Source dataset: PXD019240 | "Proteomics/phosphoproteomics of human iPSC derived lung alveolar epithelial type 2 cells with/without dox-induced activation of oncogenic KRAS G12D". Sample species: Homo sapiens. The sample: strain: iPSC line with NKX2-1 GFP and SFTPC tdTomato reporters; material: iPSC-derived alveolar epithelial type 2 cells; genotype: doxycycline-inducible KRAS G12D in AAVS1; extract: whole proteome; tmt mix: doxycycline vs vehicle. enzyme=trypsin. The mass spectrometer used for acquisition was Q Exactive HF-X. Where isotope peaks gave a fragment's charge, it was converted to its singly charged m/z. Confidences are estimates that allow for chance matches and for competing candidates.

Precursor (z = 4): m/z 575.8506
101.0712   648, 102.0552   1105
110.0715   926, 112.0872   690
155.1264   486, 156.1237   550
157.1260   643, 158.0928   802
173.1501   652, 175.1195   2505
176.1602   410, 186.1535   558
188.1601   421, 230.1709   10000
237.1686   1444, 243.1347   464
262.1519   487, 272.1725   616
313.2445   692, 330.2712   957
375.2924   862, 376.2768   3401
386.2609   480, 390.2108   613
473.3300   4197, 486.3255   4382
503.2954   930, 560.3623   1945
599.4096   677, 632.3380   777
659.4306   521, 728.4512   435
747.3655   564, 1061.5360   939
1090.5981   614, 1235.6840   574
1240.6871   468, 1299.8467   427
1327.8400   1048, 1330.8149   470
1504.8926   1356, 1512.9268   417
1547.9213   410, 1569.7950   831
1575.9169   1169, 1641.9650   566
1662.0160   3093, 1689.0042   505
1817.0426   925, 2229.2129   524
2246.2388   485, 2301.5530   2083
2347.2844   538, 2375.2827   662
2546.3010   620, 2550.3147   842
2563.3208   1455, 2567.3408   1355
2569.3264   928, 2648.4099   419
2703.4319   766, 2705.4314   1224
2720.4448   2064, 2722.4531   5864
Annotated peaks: 376.2768: y1 +K[+229.1629]; 473.3300: y2 +P; 237.1686: y2^2; 560.3623: y3 +S; 659.4306: y4 +V; 1330.8149: y8; 486.3255: b2 +K[+229.1629]Q; 599.4096: b3 +I; 728.4512: b4 +E; 1327.8400: b7 +ELK[+229.1629]; 1512.9268: b9 +GQ; 1641.9650: b10 +E; 272.1725: y3-NH3^2; 330.2712: a1; 1299.8467: a7; 101.0712: imm(Q); 102.0552: imm(E); 230.1709: whole tag
Match: K[+229.1629]QIEELK[+229.1629]GQEVSPK[+229.1629] (prob. 0.98)
Formula: C94[13C]12H181N22[15N]3O30 | Error: +0.6 ppm | Matched intensity: 42% | Cleavages seen: 10 of 13 | Source protein: Ubiquitin carboxyl-terminal hydrolase isozyme L1 (UCHL1, P09936) | Taxon: Homo sapiens | Precursor neutral mass: 2299.373 Da | Residues the ladder does not order: K1-Q2, E5-L6, G8-Q9